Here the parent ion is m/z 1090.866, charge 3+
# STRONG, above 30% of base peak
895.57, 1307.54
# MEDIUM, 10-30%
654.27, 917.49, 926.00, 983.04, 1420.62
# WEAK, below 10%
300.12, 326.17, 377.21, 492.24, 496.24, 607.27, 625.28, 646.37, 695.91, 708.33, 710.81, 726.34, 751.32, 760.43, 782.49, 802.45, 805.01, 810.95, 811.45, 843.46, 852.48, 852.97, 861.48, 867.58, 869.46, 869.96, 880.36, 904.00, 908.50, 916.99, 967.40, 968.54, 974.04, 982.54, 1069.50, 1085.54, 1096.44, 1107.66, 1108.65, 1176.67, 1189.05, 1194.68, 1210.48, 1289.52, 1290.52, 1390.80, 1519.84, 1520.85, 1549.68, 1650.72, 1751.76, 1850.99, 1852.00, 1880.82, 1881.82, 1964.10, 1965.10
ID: LLKDRGVIPDSPVETTELPNESEGSDDTTR
Probability correct: 99%
Formula: C136H224N38O55
Bond coverage: 19 of 29
Observed mass: 3269.576 Da
Stretches of unproven order: L1-V7, P9-D10, G24-S25, T28-R30
Fragment annotation: y12 1307.54; b8 895.57; y12++ 654.27; y13 1420.62; b18++ isotope 983.04; b17++ 926.00; b17-NH3++ 917.49; y7 751.32; b10 1107.66; y9 967.40; y14 1549.68; y3 377.21; b18++ 982.54; y11 1210.48; b11 1194.68; y4 492.24; b14++ 760.43; b17 isotope 1852.00; y15 1650.72; y10 1096.44; b7 782.49; y13++ 710.81; b16-NH3++ 852.97; b13 1390.80; b14 isotope 1520.85; internal-IPD 326.17; a8 867.58; internal-PDS 300.12; b17-H2O++ 916.99; y12-NH3 1290.52; internal-PDSPV 496.24; y16 1751.76; internal-PDSPVE 625.28; y17 isotope 1881.82; y12-H2O 1289.52; b17 1850.99; b15++ isotope 811.45; b13++ 695.91; b11-H2O 1176.67; y8 880.36; b16-H2O++ 852.48; y5 607.27; b16++ 861.48; b14 1519.84; b15++ 810.95; y17 1880.82; b12++ 646.37

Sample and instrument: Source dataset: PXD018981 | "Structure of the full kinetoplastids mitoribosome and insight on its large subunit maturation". Species listed for the study: Leishmania tarentolae and Trypanosoma cruzi cruzi. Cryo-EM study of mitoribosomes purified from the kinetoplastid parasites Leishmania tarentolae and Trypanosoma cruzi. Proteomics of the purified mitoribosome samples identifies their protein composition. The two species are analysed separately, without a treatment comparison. The enzyme used for digestion was trypsin. The experiment used Q Exactive as its mass spectrometer.